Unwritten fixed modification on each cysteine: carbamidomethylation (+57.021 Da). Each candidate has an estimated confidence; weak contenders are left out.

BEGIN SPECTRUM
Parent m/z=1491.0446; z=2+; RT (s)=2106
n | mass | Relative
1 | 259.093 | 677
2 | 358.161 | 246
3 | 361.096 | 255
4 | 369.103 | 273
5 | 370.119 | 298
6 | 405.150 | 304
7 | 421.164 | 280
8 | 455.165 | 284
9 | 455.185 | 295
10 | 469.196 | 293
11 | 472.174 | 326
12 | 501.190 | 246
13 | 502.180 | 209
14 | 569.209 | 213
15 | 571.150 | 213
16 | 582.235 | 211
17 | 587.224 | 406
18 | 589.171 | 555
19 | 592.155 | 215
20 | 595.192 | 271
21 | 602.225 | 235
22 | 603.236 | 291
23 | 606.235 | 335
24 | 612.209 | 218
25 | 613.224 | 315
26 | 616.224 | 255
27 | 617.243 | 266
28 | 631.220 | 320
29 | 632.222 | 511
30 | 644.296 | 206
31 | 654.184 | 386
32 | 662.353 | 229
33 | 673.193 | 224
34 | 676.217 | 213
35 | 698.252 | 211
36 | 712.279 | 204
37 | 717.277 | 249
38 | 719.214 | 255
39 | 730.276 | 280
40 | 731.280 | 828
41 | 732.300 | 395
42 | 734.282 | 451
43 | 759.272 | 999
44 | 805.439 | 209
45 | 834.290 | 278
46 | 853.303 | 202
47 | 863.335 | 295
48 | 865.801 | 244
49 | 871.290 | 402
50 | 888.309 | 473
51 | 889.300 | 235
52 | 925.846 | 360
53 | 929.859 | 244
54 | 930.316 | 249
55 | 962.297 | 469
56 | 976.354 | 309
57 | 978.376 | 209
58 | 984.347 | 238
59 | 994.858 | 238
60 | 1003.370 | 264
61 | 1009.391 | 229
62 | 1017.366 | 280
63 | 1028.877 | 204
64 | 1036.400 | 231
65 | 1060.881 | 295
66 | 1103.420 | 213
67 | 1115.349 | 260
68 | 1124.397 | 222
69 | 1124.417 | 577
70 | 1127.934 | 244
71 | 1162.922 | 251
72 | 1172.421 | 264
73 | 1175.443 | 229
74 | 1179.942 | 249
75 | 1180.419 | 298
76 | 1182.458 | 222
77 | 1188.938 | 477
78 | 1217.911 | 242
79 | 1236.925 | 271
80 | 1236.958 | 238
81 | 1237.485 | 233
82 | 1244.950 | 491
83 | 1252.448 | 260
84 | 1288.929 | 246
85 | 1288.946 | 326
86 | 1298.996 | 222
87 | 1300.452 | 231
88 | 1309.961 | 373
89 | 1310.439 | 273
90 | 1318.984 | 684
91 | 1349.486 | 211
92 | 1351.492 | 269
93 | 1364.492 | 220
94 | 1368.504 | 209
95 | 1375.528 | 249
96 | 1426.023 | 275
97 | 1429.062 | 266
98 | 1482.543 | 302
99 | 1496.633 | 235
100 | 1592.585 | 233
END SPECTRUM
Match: DEDNDEDEERLEEEEQNEEEEVDN 60%; another sequence or form 40%
Precursor neutral mass: 2980.075 Da
Fragment matches: y(5)-H2O+ (587.224), b(5)+ (589.171), y(6)+ (734.282), y(7)+ (863.335), b(14)-NH3++ (865.801), b(15)-H2O++ (929.859), b(15)-NH3++ (930.316), b(8)+ (962.297), b(18)++ (1124.417), b(19)-H2O++ (1179.942), b(19)-NH3++ (1180.419), b(19)++ (1188.938), b(20)-NH3++ (1244.950), p-NH3++ (1482.543)

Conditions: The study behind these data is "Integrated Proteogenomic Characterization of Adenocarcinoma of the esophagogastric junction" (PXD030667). Taxonomy: Homo sapiens. Proteolytic enzyme: trypsin. The experiment used autoflex as its mass spectrometer.